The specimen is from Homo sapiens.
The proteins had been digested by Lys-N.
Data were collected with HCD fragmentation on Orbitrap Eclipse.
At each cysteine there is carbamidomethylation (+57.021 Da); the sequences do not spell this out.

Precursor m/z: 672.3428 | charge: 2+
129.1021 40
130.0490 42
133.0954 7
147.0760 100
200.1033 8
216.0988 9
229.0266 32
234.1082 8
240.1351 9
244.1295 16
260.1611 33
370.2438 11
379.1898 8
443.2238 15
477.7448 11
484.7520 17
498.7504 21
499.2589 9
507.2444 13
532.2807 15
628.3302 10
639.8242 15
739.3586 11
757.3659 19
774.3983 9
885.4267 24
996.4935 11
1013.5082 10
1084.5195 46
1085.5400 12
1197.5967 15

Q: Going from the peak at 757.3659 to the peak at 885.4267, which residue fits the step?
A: The residue mass of glutamine (Q) is 128.0586, which matches the gap of 128.0608.

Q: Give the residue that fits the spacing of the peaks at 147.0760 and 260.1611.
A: The difference is 113.0851, which corresponds to leucine or isoleucine (L/I), residue mass 113.0841.

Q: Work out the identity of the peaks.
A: y1-NH3 = 130.0490; y1 = 147.0760; int(QA) = 200.1033; b2-NH3 = 240.1351; y2 = 260.1611; b3 = 370.2438; b6(2+) = 379.1898; b7(2+) = 443.2238; b8(2+) = 507.2444; b5 = 628.3302; b6-H2O = 739.3586; b6 = 757.3659; b7 = 885.4267; b8 = 1013.5082; b9 = 1084.5195; b10 = 1197.5967

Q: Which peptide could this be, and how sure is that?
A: KQLEEEQQALQ (confidence 99%)

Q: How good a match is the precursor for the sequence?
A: The m/z should be 672.3437 in theory, so the error is -1.3 ppm.